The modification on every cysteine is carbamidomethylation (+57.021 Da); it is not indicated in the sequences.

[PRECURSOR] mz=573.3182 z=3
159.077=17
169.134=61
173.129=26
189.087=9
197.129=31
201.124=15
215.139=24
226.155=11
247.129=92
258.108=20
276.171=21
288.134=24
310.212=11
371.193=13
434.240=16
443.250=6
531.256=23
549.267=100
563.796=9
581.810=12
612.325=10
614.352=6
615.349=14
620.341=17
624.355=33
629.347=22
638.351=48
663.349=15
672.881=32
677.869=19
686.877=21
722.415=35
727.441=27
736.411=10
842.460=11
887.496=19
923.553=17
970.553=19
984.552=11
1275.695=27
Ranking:
  ASFKDPKISTSLPVLD	very high
Chemical formula: C78H128N18O25
Explained intensity: 68%
Bonds covered: 8 of 15
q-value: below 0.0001
Measured neutral mass: 1716.933 Da
Interpreted peaks: 247.129 is y2, 443.250 is y4, 159.077 is b2, 434.240 is b4, 549.267 is b5, 887.496 is b8, 581.810 is b11(2+), 1275.695 is b12, 638.351 is b12(2+), 686.877 is b13(2+), 736.411 is b14(2+), 288.134 is b3-H2O, 531.256 is b5-H2O, 629.347 is b12-H2O(2+), 677.869 is b13-H2O(2+), 169.134 is PV-CO internal, 173.129 is IS-CO internal, 189.087 is ST internal, 197.129 is PV internal, 201.124 is IS internal, 226.155 is PK internal, 276.171 is FK internal, 310.212 is LPV internal, 614.352 is PKISTS internal

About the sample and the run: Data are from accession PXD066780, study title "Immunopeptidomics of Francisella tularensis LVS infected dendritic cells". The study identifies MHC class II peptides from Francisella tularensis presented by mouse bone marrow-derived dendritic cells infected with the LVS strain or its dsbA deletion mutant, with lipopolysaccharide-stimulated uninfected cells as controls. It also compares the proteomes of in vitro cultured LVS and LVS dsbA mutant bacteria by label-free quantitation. No protease step here; the peptides were measured undigested. The experiment used Q Exactive as its mass spectrometer.